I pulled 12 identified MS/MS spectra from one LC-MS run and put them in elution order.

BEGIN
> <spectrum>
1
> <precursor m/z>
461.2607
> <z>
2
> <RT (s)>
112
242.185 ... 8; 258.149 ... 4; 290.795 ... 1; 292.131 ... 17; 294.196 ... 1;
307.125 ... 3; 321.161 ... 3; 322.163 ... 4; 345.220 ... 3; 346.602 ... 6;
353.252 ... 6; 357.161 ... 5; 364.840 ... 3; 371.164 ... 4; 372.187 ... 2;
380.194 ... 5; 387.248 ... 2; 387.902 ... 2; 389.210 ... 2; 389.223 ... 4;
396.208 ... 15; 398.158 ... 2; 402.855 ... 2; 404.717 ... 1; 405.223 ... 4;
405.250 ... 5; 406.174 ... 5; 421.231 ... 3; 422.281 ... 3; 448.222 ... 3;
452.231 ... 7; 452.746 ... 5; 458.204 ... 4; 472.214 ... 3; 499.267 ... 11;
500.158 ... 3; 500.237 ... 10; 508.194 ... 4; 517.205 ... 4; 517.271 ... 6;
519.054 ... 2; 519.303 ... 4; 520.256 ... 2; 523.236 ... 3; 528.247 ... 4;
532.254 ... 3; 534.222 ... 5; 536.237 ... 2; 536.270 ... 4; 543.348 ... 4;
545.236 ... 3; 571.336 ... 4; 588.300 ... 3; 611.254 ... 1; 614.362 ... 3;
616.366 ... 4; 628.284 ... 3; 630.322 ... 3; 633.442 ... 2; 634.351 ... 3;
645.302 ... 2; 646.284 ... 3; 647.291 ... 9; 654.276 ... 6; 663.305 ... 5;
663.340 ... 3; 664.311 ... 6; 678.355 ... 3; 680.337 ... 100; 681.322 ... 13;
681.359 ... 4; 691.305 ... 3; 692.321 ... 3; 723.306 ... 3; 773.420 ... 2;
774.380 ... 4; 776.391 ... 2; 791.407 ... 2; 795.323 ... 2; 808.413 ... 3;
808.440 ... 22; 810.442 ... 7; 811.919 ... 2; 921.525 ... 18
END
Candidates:
  LKYQNQK (0.95)
Marked peaks: 680.34 y5, 808.44 y6, 292.13 internal-YQ, 396.21 y6-NH3²⁺, 500.24 y4-NH3, 242.19 b2, 517.27 y4, 405.25 b3, 663.31 y5-NH3, 406.17 internal-YQN, 452.75 precursor-NH3²⁺, 371.16 internal-QNQ, 258.15 y2-NH3, 630.32 b5-NH3, 372.19 y3-NH3, 389.21 y3, 791.41 y6-NH3, 404.72 y6²⁺

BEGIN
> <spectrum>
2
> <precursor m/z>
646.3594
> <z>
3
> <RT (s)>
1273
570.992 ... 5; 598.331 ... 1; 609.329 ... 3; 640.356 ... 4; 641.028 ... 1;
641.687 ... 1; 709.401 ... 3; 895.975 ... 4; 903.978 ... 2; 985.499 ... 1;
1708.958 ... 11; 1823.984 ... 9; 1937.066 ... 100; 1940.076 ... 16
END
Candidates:
  IDYKPRPDLVRPAPGDK (0.90)
Marked peaks: 1937.07 precursor, 1708.96 y15, 1823.98 y16, 640.36 precursor-H2O³⁺, 895.98 b16²⁺, 709.40 y13²⁺, 903.98 y16-NH3²⁺, 985.50 b8

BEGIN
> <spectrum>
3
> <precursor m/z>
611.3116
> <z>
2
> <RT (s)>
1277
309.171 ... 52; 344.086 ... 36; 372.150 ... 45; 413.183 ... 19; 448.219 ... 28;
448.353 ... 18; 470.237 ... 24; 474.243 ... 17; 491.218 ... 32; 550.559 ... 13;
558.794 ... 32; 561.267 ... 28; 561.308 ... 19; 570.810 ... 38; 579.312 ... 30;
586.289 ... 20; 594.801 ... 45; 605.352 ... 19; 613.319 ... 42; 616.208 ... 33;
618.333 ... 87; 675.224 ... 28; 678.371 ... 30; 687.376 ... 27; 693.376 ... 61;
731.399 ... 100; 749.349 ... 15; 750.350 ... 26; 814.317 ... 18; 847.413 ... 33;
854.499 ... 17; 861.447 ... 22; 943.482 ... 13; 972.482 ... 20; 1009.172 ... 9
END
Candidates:
  ITM[+15.9949]ELGSVEAR (0.90)
Marked peaks: 731.40 y7, 847.41 b8, 491.22 b4, 579.31 precursor-CH4SO²⁺, 586.29 b5-H2O, 561.31 y5, 943.48 y9-CH4SO

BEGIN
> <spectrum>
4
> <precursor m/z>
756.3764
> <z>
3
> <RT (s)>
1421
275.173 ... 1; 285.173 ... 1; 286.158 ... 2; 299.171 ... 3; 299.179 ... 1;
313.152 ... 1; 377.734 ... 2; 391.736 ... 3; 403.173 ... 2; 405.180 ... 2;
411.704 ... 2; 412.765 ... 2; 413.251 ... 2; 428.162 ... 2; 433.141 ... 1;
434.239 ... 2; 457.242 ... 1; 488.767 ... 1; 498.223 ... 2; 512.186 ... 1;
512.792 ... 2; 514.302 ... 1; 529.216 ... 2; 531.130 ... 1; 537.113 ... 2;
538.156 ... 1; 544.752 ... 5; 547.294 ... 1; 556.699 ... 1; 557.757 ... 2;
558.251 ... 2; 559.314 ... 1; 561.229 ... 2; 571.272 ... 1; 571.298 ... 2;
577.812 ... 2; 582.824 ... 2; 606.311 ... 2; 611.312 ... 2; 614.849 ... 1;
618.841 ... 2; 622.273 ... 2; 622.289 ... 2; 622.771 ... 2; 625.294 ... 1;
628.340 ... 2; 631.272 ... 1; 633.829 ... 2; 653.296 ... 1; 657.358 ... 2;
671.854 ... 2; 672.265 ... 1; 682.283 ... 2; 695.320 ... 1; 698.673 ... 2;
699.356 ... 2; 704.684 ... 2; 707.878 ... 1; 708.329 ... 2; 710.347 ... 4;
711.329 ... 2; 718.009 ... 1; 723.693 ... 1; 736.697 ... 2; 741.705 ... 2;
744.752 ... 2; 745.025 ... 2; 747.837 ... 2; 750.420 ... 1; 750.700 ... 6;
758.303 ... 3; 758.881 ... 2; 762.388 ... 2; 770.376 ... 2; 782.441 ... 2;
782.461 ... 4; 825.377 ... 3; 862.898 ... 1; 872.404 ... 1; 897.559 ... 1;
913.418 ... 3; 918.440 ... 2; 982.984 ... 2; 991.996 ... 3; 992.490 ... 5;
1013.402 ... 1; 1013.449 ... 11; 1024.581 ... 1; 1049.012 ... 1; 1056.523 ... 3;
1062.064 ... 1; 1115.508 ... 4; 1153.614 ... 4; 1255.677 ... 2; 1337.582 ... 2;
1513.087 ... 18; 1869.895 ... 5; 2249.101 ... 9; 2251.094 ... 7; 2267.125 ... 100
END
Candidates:
  VGQIKQQIEETTSDYDREK (0.99)
Marked peaks: 2267.13 precursor, 1013.45 y8, 750.70 precursor-NH3³⁺, 1869.90 y15, 992.49 y16²⁺+i, 1153.61 b10, 782.46 b7, 710.35 y5, 825.38 y6, 391.74 b7²⁺, 992.00 y16²⁺, 557.76 y9²⁺, 622.77 y10²⁺+i, 622.27 y10²⁺, 982.98 y16-H2O²⁺, 498.22 y8-H2O²⁺, 770.38 b14-H2O²⁺, 618.84 b11-H2O²⁺, 512.79 b9²⁺, 918.44 b16²⁺, 547.29 y4, 1024.58 b9, 862.90 y14-NH3²⁺

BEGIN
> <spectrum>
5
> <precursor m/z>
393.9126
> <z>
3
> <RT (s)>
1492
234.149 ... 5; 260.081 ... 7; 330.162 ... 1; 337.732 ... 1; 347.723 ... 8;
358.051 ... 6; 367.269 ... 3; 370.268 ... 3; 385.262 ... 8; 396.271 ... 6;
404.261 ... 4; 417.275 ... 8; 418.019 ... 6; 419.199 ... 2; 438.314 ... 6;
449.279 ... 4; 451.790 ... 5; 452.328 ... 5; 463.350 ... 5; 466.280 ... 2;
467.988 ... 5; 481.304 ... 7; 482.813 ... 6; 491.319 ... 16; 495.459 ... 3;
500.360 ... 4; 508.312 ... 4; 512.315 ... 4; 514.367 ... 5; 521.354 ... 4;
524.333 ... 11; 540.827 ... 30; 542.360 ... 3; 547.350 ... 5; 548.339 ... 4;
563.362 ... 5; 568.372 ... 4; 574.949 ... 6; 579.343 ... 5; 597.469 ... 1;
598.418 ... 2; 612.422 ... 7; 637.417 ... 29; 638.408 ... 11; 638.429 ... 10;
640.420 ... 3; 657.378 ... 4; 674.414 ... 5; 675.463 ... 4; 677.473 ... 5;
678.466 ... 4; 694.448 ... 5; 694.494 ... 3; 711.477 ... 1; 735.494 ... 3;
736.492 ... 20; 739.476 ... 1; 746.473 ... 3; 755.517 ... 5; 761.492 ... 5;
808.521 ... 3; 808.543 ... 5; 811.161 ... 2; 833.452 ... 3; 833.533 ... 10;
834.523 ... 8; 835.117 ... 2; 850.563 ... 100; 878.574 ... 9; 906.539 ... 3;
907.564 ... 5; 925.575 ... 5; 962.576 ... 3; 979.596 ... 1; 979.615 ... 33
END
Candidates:
  VTEPVLRPIR (0.90)
Marked peaks: 850.56 y7, 540.83 y9²⁺, 637.42 y5-NH3, 736.49 y6-NH3, 524.33 y4-NH3, 833.53 y7-NH3, 385.26 y3, 417.28 y7-NH3²⁺, 481.30 y8-H2O²⁺, 563.36 internal-PVLRP, 962.58 y8-NH3, 330.16 b3, 979.60 y8

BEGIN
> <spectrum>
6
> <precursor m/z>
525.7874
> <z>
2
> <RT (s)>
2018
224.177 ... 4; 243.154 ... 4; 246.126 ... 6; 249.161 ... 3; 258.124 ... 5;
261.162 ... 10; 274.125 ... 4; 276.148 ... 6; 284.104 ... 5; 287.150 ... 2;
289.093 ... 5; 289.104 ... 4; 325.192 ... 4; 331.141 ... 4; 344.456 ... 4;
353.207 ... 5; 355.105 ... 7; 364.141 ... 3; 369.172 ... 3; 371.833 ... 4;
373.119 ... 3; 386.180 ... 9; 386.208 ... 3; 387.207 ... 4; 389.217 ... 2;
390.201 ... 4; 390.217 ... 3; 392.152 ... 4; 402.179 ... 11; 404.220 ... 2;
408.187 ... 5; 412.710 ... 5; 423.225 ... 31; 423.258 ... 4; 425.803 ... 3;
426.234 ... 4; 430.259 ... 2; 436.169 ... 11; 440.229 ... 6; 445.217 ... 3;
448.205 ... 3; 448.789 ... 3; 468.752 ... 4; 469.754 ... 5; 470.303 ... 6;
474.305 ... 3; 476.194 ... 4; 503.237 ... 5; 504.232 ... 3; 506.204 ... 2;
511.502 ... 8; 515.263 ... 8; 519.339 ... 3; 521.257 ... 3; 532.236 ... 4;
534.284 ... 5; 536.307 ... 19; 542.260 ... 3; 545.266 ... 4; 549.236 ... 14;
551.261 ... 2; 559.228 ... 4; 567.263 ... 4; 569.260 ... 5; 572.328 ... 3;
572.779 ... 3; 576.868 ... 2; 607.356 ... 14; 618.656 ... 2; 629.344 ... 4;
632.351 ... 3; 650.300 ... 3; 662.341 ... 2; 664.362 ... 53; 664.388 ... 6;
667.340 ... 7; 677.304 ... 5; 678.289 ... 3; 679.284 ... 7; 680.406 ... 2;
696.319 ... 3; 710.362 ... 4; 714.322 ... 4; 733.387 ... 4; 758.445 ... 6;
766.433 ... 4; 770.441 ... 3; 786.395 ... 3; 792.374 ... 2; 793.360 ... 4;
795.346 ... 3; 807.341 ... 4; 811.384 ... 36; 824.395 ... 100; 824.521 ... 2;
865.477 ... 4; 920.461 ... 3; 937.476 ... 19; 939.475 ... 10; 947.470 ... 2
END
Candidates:
  ILC[+57.0215]GAIFEK (0.99)
Marked peaks: 824.40 y7, 664.36 y6, 423.23 y3, 536.31 y4, 937.48 y8, 607.36 y5, 402.18 internal-LC[+57.0215]GA, 515.26 b5, 412.71 y7²⁺, 390.20 internal-IFE, 331.14 internal-LC[+57.0215]G, 387.21 b3, 920.46 y8-NH3, 389.22 internal-GAIF

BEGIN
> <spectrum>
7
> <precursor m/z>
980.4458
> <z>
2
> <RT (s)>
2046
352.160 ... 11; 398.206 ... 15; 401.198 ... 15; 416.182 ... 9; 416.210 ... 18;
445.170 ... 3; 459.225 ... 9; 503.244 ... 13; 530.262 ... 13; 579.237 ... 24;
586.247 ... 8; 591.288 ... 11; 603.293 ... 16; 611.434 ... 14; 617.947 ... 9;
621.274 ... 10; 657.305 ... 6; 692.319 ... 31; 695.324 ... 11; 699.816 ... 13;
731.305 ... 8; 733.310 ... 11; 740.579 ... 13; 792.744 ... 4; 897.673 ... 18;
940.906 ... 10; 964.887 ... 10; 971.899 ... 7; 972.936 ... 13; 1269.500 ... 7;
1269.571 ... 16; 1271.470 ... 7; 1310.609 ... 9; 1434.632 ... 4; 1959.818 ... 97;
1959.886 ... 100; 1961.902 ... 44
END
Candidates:
  IASEGAYPPFNYM[+15.9949]SPDGK (0.90)
Marked peaks: 692.32 b7, 416.21 y4, 401.20 b4, 398.21 y4-H2O, 503.24 y5, 1310.61 b12, 586.25 y10²⁺

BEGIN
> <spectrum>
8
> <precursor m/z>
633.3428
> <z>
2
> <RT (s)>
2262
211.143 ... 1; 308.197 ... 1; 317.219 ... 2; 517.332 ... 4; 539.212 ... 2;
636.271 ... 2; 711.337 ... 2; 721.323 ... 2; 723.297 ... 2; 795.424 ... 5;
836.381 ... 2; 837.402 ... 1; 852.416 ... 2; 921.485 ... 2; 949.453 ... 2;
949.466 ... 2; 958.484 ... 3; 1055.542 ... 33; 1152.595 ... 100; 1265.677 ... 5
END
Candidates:
  IPPYYDSLIGK (0.99)
Marked peaks: 1152.60 y10, 1055.54 y9, 1265.68 precursor, 795.42 y7, 517.33 y5, 958.48 y8, 317.22 y3, 836.38 b7, 539.21 internal-PYYD, 723.30 internal-PPYYDS, 949.47 b8, 308.20 b3, 211.14 b2

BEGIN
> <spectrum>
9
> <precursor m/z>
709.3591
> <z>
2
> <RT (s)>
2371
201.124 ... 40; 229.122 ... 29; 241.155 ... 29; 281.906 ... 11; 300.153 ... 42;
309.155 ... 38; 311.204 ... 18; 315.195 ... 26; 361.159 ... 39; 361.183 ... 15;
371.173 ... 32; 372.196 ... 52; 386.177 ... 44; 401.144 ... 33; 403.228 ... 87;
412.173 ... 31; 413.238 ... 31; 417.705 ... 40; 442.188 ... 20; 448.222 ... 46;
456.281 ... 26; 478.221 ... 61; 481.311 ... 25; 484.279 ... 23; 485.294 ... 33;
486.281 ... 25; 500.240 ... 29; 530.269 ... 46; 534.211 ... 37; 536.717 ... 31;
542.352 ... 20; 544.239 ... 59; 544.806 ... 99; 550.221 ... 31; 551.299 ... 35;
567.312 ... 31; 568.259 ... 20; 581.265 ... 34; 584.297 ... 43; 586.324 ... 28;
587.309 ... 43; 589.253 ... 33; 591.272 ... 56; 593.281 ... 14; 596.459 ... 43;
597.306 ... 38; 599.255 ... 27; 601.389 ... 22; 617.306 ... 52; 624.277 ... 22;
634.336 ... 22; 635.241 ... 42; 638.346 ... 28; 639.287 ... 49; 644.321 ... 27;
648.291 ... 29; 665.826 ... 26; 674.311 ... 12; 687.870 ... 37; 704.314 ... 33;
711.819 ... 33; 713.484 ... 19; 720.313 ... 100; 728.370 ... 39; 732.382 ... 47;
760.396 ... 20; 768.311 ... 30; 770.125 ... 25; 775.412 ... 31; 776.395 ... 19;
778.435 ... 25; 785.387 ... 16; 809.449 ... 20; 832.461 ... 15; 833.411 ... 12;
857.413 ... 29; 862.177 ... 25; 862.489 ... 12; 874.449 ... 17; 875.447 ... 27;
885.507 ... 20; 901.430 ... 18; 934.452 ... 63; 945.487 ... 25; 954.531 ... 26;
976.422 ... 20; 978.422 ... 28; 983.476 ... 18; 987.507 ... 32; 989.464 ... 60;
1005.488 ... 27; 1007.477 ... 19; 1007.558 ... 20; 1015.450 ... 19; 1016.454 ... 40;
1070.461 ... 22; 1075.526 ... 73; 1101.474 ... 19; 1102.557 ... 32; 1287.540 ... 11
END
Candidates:
  DLLAATLEGETER (0.90)
Marked peaks: 720.31 y6, 934.45 y8, 591.27 y5, 201.12 a2, 413.24 b4, 567.31 b6-H2O, 229.12 b2, 1005.49 y9, 456.28 a5, 484.28 b5, 809.45 b8-H2O, 833.41 y7

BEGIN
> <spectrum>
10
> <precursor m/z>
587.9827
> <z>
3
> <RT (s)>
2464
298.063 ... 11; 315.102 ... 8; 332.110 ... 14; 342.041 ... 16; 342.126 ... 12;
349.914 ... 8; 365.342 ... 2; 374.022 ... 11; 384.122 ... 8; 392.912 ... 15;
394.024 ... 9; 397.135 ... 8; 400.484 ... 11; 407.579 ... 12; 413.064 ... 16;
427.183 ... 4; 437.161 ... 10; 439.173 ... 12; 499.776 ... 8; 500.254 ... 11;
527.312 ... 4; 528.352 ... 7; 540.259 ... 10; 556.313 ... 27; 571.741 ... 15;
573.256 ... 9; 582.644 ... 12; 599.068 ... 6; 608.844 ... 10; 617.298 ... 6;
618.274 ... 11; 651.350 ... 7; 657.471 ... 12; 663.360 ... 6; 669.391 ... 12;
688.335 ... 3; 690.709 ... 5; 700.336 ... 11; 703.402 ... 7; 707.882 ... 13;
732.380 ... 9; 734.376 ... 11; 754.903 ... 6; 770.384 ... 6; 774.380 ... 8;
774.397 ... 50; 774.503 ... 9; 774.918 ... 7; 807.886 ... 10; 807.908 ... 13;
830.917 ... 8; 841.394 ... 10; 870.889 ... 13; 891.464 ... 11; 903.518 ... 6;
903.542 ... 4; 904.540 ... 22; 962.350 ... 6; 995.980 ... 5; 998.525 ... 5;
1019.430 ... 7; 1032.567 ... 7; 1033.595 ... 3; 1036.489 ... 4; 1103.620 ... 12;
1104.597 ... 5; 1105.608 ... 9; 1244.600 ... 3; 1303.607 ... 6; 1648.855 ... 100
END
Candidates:
  LTDDTIAEMDKIVAVK (0.99)
Marked peaks: 1648.86 y15, 774.40 y14²⁺, 332.11 internal-TDD, 707.88 y13-H2O²⁺, 657.47 y6, 1103.62 y10, 608.84 y11²⁺, 841.39 b8-H2O, 1032.57 y9, 617.30 b11²⁺, 427.18 b4-H2O, 903.54 y8

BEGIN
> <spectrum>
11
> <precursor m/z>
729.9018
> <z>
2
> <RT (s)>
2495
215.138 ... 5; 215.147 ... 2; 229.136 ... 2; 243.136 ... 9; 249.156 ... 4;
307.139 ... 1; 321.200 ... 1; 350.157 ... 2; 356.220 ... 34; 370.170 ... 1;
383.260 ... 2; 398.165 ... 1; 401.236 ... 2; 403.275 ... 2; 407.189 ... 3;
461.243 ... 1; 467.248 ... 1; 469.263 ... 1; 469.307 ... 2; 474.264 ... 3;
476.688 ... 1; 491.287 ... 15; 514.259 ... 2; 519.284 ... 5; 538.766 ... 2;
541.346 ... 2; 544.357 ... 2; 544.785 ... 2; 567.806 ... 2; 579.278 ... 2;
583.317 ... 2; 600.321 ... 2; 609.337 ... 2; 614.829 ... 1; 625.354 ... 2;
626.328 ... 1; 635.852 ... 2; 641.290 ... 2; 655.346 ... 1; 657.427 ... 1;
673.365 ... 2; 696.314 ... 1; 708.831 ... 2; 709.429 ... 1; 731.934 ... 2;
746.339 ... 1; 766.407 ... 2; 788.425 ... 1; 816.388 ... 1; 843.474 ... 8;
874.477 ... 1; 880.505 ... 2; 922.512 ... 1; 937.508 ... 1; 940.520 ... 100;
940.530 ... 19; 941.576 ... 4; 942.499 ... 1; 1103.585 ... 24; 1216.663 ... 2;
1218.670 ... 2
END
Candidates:
  LELYPDGQALALR (0.90)
Marked peaks: 940.52 y9, 356.22 b3, 1103.59 y10, 491.29 a4, 243.14 b2, 843.47 y8, 215.14 a2, 519.28 b4, 673.37 y12²⁺, 600.32 y11-NH3²⁺, 1216.66 y11, 922.51 y9-H2O

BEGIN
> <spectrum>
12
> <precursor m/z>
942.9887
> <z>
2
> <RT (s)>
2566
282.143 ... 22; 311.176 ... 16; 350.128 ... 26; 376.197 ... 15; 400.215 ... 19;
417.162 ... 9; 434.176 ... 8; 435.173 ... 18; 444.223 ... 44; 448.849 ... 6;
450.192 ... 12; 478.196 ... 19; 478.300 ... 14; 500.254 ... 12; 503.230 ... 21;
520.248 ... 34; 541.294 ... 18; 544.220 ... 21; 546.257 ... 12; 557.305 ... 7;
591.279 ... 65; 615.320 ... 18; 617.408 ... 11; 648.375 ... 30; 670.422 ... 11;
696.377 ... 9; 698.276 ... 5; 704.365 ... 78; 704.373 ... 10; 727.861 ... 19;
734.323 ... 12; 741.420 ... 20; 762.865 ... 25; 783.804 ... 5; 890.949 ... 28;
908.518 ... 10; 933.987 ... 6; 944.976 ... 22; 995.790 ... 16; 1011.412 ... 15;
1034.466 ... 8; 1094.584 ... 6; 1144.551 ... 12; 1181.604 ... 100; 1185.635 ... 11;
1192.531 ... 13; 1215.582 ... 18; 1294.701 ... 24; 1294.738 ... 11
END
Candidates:
  IAGDAYLPVDEALIPDGR (0.90)
Marked peaks: 1181.60 y11, 704.37 b7, 591.28 b6, 444.22 y4, 1294.70 y12, 741.42 y7, 1215.58 b12, 1144.55 b11, 557.31 y5, 933.99 precursor-H2O²⁺

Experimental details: The sample derives from Brucella abortus. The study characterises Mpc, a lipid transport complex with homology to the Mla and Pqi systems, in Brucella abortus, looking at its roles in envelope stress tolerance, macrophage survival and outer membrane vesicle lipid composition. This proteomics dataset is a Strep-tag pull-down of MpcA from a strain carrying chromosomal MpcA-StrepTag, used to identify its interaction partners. Experimental condition: material: cell lysate; extract: Strep-tag affinity pull-down of MpcA (MagStrep XT beads). The digest was prepared with trypsin. Instrument used: timsTOF Pro.